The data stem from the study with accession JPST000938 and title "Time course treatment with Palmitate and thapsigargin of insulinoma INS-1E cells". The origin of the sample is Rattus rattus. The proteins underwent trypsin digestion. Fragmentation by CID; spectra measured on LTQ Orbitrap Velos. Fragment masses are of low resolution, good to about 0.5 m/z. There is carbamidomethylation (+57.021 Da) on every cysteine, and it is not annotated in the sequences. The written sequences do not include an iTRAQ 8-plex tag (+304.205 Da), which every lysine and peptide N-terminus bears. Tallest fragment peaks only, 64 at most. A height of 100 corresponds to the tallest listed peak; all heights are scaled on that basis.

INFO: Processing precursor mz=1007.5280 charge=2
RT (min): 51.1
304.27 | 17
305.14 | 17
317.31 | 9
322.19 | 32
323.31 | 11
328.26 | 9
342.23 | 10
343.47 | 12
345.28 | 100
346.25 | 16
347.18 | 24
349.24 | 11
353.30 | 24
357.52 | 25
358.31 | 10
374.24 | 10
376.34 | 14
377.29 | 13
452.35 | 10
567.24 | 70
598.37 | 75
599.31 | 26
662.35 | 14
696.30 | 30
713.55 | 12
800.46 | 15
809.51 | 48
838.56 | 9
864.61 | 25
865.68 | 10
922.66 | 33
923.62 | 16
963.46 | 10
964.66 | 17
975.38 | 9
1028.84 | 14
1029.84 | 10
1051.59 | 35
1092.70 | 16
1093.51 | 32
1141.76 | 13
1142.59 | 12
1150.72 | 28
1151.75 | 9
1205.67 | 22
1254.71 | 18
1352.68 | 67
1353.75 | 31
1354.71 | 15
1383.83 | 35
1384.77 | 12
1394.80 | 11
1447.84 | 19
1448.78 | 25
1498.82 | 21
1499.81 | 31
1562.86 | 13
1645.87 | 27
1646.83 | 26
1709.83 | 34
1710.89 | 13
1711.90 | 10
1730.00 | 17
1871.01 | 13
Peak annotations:
345.28  y3 +VAR
662.35  y6 +GIM(ox)
864.61  y8 +SD
963.46  y9 +V
1092.70  y10 +E
1205.67  y11 +L
1447.84  y13 +EI
1562.86  y14 +D
452.35  b1 +F
567.24  b2 +D
696.30  b3 +E
809.51  b4 +I
922.66  b5 +L
1051.59  b6 +E
1150.72  b7 +V
1352.68  b9 +SD
328.26  y3-NH3
865.68  y8 iso1
923.62  b5 iso1
1151.75  b7 iso1
1353.75  b9 iso1
Best candidate: FDEILEVSDGIM(ox)VAR
Est. probability: 99%
Other candidates: none found
Elemental formula: C81[13C]7H144N21[15N]O29S
Error: +0.9 ppm
Share of listed intensity explained: 43%